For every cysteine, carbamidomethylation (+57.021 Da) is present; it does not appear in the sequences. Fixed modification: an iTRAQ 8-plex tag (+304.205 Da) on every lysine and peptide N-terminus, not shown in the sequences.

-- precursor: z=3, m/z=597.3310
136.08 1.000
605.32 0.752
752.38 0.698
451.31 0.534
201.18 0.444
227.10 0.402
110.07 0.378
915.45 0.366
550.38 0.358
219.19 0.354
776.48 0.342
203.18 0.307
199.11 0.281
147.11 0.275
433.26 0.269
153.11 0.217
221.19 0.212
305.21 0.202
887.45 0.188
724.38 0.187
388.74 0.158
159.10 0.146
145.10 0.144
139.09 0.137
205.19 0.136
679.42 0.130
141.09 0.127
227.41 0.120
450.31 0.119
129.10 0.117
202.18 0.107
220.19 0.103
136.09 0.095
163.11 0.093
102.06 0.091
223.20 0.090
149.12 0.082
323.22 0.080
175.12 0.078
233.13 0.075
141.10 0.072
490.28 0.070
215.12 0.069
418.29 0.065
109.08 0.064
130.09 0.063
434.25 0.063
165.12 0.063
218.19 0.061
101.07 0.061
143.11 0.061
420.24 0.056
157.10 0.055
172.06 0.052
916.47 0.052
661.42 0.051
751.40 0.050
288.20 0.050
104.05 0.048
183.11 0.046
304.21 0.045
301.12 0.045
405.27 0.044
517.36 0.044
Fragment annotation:
m/z 451.31: y1+ +K
m/z 550.38: y2+ +V
m/z 679.42: y3+ +E
m/z 776.48: y4+ +P
m/z 388.74: y4++
m/z 433.26: b1+ +Q
m/z 490.28: b2+ +G
m/z 605.32: b3+ +D
m/z 752.38: b4+ +F
m/z 915.45: b5+ +Y
m/z 661.42: y3-H2O+
m/z 405.27: a1+
m/z 887.45: a5+
m/z 199.11: internal PE-CO
m/z 227.10: internal PE
m/z 101.07: imm(Q)
m/z 102.06: imm(E)
m/z 136.08: imm(Y)
m/z 305.21: intact tag
Sequence: QGDFYVPEVK
Conf.: 0.99
PTMs: only the fixed ones | Molecular formula: C69[13C]14H128N18[15N]2O23 | Error: -8.9 ppm | Bond coverage: 9 of 9 | Neutral mass: 1788.971 Da

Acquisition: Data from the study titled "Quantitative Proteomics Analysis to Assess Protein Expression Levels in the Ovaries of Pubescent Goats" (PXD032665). Material from Capra hircus was analysed. Sample conditions: strain: Anhui white goat; material: ovary; itraq mix: prepubertal and pubertal ovaries. Digested with trypsin. What were the spectra measured on? Q Exactive HF.